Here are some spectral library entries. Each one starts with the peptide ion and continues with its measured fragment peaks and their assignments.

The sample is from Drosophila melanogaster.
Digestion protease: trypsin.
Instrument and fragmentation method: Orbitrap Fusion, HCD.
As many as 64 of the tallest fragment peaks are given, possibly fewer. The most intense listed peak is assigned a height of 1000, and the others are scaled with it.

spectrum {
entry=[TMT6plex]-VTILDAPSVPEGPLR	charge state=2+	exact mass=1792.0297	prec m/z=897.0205
> 110.071, 199
> 116.084, 105
> 136.076, 388
> 139.018, 108
> 173.149, 116
> 175.119, 453 y1
> 227.959, 426
> 230.169, 1000 tag ion
> 248.763, 107
> 270.649, 118
> 285.950, 113
> 301.243, 259 a1
> 308.439, 100
> 321.006, 123
> 326.629, 115
> 329.239, 304 b1
> 354.692, 118
> 367.528, 116
> 376.276, 198
> 409.604, 112
> 430.285, 285 b2
> 442.276, 335 y4
> 471.431, 130
> 522.901, 117
> 533.232, 125
> 543.368, 224 b3
> 632.695, 124
> 646.843, 129
> 757.429, 334
> 771.482, 396 b5
> 774.902, 119
> 776.317, 192
> 784.470, 122
> 832.709, 118
> 842.515, 126 b6
> 911.261, 119
> 921.885, 129
> 951.528, 118 y9
> 1022.564, 485 y10
> 1023.565, 781
> 1240.698, 134
> 1464.806, 171 y14
> 1465.803, 268 y14 M+1
> 1491.106, 166
> 1635.916, 241
}
Confidence: 99%

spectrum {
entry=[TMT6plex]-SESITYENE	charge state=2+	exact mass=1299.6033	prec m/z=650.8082
> 119.049, 42
> 136.039, 40
> 136.076, 1000 imm. Y
> 148.060, 139 y1
> 181.060, 40
> 182.045, 27
> 185.055, 100
> 198.087, 29
> 199.071, 54
> 202.086, 36
> 203.066, 159
> 209.056, 43
> 219.113, 23
> 226.082, 93
> 227.067, 54
> 227.959, 70
> 228.050, 143
> 230.169, 125 tag ion
> 237.123, 147 int TY-CO
> 244.093, 65 y2-H2O
> 245.076, 184 y2-NH3
> 254.149, 25
> 262.103, 118 y2
> 264.097, 54
> 265.118, 126 int TY
> 276.101, 30
> 289.206, 33 a1
> 293.112, 96 int YE
> 310.103, 121
> 317.202, 81 b1
> 338.098, 99
> 344.212, 37
> 356.108, 26
> 365.203, 82
> 374.208, 60
> 376.276, 64
> 418.250, 69 a2
> 432.737, 40
> 446.244, 247 b2
> 505.282, 109 a3
> 515.265, 95 b3-H2O
> 516.134, 23
> 533.276, 708 b3
> 575.369, 25
> 600.355, 26
> 618.365, 248 a4
> 628.350, 73 b4-H2O
> 646.360, 469 b4
> 703.374, 126
> 703.420, 74
> 719.413, 136 a5
> 729.398, 666 b5-H2O
> 747.408, 588 b5
> 803.409, 68
> 866.442, 25
> 882.477, 96 a6
> 892.460, 76 b6-H2O
> 910.470, 134 b6
> 920.479, 23
> 1011.523, 39 a7
> 1016.526, 28
> 1039.512, 98 b7
> 1154.539, 34
> 1262.586, 32
}
Confidence: 99%

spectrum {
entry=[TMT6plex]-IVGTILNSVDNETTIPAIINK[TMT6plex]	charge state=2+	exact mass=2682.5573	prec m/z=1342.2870
> 110.071, 96
> 136.076, 38
> 138.055, 31
> 159.092, 31
> 169.097, 119 int PA
> 173.149, 42
> 176.160, 34
> 186.153, 35
> 227.958, 149
> 230.170, 795 tag ion
> 239.114, 32
> 280.166, 35
> 282.181, 103 int IPA
> 315.259, 248 a1
> 330.270, 33
> 342.270, 37
> 343.254, 433 b1
> 376.275, 256 y1
> 414.328, 50 a2
> 442.322, 241 b2
> 450.255, 51
> 490.319, 347 y2
> 499.343, 162 b3
> 505.816, 38
> 556.366, 62
> 572.397, 62 a4
> 582.382, 63 b4-H2O
> 597.323, 61
> 600.392, 476 b4
> 603.403, 266 y3
> 642.236, 38
> 685.481, 86 a5
> 695.467, 75 b5-H2O
> 713.476, 323 b5
> 716.486, 145 y4
> 726.446, 34
> 826.560, 219 b6
> 842.391, 32
> 867.550, 59 y6-NH3
> 884.576, 1000 y6
> 940.599, 134 b7
> 941.607, 150 b7 M+1
> 997.659, 43 y7
> 1009.623, 52 b8-H2O
> 1027.635, 58 b8
> 1028.635, 62 b8 M+1
> 1098.707, 82 y8
> 1126.691, 46
> 1127.698, 48
> 1199.755, 60 y9
> 1241.723, 108 b10
> 1355.775, 43 b11
> 1356.780, 64 b11 M+1
> 1443.841, 50
> 1484.819, 38 b12
> 1485.814, 59 b12 M+1
> 1585.861, 40 b13
> 1642.881, 32
> 1643.879, 41
> 1669.896, 60 b14-NH3
> 1686.915, 32 b14
> 1687.908, 78
> 1781.973, 37 b15-H2O
> 1782.991, 44 b15-H2O M+1
}
Confidence: 99%

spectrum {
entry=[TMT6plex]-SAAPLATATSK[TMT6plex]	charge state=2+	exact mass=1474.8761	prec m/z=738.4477
> 113.945, 140
> 163.930, 146
> 173.150, 144
> 186.153, 154
> 227.965, 421
> 230.170, 1000 tag ion
> 235.697, 144
> 239.005, 144
> 243.313, 172
> 282.181, 179 int APL
> 317.203, 318 b1
> 365.218, 188
> 376.275, 343 y1
> 388.239, 601 b2
> 428.208, 165
> 431.281, 338 a3
> 459.277, 765 b3
> 462.360, 149
> 463.308, 398 y2
> 535.713, 166
> 564.355, 276 y3
> 606.299, 202
> 635.393, 427 y4
> 641.417, 237 a5
> 669.412, 198 b5
> 736.441, 369 y5
> 740.451, 307 b6
> 807.476, 277 y6
> 819.262, 132
> 838.779, 152
> 878.171, 140
> 1017.613, 859 y8
> 1021.857, 153
> 1317.760, 354
}
Confidence: 99%

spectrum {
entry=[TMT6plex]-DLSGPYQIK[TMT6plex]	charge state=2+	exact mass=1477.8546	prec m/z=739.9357
> 110.071, 63
> 117.066, 78
> 118.956, 43
> 142.610, 47
> 145.363, 42
> 150.784, 43
> 173.149, 66
> 174.301, 46
> 176.160, 73
> 188.160, 75
> 216.134, 123
> 217.855, 41
> 227.957, 267
> 230.170, 1000 tag ion
> 230.178, 83
> 322.683, 50
> 329.238, 86
> 345.197, 324 b1
> 349.244, 84
> 353.040, 51
> 376.275, 366 y1
> 377.238, 229
> 430.285, 140 a2
> 434.261, 79
> 434.296, 77
> 450.290, 85
> 458.283, 116 b2
> 477.323, 54
> 478.286, 505
> 489.360, 157 y2
> 545.314, 94 b3
> 547.342, 58
> 563.375, 111
> 591.371, 161
> 602.337, 135 b4
> 605.382, 128
> 661.445, 73
> 692.004, 51
> 707.937, 107
> 724.376, 52
> 730.934, 87 precursor-H2O²⁺
> 731.110, 49
> 776.473, 87
> 791.443, 58
> 834.455, 84 a6
> 855.483, 55
> 859.512, 48
> 862.450, 92 b6
> 874.484, 66
> 877.537, 134 y5
> 879.477, 66
> 888.498, 469
> 934.558, 131 y6
> 962.516, 89 a7
> 990.511, 187 b7
> 1021.587, 79 y7
> 1103.595, 83 b8
> 1117.005, 51
> 1134.672, 81 y8
> 1249.697, 112
> 1259.746, 58
> 1320.740, 233
> 1324.741, 233
}
Confidence: 99%